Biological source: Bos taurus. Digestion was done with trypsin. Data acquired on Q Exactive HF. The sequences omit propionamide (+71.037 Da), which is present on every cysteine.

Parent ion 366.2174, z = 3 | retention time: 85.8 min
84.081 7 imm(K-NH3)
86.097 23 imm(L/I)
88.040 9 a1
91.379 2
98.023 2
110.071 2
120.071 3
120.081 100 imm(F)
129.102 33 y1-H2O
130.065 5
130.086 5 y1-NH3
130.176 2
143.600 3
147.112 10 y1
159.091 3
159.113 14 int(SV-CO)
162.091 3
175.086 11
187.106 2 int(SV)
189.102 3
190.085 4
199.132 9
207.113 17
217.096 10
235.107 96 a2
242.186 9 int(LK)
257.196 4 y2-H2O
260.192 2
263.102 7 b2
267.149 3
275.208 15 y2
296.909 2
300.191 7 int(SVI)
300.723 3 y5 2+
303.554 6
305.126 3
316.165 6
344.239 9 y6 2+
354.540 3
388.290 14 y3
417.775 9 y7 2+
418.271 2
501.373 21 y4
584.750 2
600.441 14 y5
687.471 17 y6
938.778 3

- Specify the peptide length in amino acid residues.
  9 residues.

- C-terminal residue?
  Lysine [K].

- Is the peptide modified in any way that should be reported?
  None to report.

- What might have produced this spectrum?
  DFFSVILKK, probability 0.99